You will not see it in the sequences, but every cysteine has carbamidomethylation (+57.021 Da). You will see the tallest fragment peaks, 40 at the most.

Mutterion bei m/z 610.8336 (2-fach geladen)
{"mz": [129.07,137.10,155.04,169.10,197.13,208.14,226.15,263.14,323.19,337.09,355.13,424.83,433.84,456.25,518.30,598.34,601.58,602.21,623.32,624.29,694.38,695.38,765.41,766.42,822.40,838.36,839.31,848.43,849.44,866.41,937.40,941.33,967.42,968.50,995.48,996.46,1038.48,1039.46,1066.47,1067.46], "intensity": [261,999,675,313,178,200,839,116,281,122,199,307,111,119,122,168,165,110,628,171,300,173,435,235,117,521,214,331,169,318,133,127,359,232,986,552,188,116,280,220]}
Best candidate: IR[Label:13C(6)15N(4)]DIDAATEAK[Label:13C(6)15N(2)] (confidence 99%)
Mods: a heavy SILAC label on R2 and a heavy SILAC label on K11
Monoisotopic mass: 1219.6527 Da
Bonds covered: 7 of 10
Annotation: y(1)-18 137.10; y(1) 155.04; y(2)-18 208.14; y(2) 226.15; b(2)-17 263.14; y(3)-18 337.09; y(3) 355.13; b(8)(2+) 433.84; y(4) 456.25; y(6) 598.34; b(5) 623.32; b(5) iso1 624.29; b(6) 694.38; b(6) iso1 695.38; b(7) 765.41; b(7) iso1 766.42; b(8)-18 848.43; b(8) 866.41; y(9) 941.33; b(9) 995.48; b(9) iso1 996.46; a(10) 1038.48; b(10) 1066.47; b(10) iso1 1067.46

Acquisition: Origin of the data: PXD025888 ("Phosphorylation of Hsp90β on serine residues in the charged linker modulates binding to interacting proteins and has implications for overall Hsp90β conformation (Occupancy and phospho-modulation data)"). The sample under study is from Homo sapiens. MS/MS acquired on Orbitrap Fusion. Fragment masses are of low resolution, good to about 0.5 m/z.